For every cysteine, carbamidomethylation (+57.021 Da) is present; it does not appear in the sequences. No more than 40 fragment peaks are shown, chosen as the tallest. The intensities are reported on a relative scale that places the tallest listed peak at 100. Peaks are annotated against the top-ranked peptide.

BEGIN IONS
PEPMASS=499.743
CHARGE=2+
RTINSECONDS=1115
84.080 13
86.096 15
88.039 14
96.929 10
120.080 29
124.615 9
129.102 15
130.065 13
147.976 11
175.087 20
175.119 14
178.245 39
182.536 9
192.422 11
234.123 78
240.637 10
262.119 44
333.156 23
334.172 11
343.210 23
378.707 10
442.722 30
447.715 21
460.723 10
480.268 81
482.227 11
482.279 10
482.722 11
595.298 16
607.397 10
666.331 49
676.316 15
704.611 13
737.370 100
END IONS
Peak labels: 175.119 y1 +R | 343.210 y3 +PA | 480.268 y4 +H | 240.637 y4^2 | 595.298 y5 +D | 666.331 y6 +A | 737.370 y7 +A | 442.722 y8^2 +F | 262.119 b2 +NF | 333.156 b3 +A | 234.123 a2 | 88.039 imm. D | 120.080 imm. F
Top candidate: NFAADHPAR (confidence 99%)
Modifications: none
Molecular formula: C43H63N15O13
Source protein: Phenylalanine--tRNA ligase alpha subunit (pheS, A0A2M8TQ01)
Peptide ends: one end was not made by the enzyme

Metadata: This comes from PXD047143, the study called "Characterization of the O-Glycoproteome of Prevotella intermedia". Origin (species): Prevotella intermedia ATCC 25611 = DSM 20706. Conditions of this sample: strain: ATCC 25611. Digest: trypsin. Note that the data were acquired on Orbitrap Fusion Lumos with HCD fragmentation.